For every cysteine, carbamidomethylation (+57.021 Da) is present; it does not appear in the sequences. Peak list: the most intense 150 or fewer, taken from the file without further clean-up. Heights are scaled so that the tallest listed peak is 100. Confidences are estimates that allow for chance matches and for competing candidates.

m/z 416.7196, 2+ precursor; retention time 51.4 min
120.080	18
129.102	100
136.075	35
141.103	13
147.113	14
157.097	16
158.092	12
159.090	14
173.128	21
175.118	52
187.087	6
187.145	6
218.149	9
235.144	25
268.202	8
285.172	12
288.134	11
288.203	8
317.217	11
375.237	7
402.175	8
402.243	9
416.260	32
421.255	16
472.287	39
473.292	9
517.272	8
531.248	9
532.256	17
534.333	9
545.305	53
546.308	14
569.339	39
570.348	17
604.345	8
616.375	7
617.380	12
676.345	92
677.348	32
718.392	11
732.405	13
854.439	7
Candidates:
1) GVMEQLR (0.75)
Explained peaks: 175.12 y1 +R; 288.20 y2 +L; 545.31 y4 +EQ; 676.35 y5 +M; 157.10 b2 +GV; 288.13 b3 +M; 158.09 y1-NH3; 129.10 a2; 546.31 y4+i; 677.35 y5+i

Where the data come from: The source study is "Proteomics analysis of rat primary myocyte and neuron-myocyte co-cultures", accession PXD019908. Material from Rattus norvegicus was analysed. Digestion was done with trypsin. Instrument of acquisition: Q Exactive.